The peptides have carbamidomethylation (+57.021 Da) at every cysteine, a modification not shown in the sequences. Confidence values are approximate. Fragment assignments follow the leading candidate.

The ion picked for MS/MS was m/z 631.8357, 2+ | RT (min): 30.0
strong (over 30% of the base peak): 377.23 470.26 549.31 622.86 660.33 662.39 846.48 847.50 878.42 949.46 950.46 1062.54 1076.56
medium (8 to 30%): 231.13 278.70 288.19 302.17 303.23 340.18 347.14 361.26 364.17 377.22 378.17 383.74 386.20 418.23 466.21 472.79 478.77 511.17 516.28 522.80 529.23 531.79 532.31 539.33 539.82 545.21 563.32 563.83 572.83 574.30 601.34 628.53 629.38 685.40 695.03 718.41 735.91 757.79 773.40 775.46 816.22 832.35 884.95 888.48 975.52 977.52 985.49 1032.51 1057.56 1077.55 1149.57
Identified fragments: y3 at 377.23, y5++ at 302.17, y6 at 718.41, y7 at 878.42, y8 at 949.46, y9 at 1062.54, y9++ at 531.79, y10 at 1149.57, b5 at 545.21, b6 at 660.33, b7 at 773.40, y2-H2O at 231.13, p-H2O++ at 622.86, y3 isotope at 378.17, y8 isotope at 950.46
Best hit: ISIACDLIKET - 99%
Mods: only the fixed ones | Chemical formula: C54H95N13O19S | Calculated mass: 1261.6588 Da | Cleavages seen: 8 of 10 | From protein: Reticulon-4 (RTN4, Q9NQC3) | Residues: 695-705 | Protein's organism: Homo sapiens | Observed mass: 1261.657 Da | Cleavage: one end was not made by the enzyme | Stretches of unproven order: K9-T11

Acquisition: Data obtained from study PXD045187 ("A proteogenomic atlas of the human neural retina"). The sample is from Homo sapiens. Sample conditions: material: neural retina; clinical group: healthy (no visual impairment). enzyme=chymotrypsin. What were the spectra measured on? timsTOF Pro 2. Fragment tolerance: 0.5 m/z.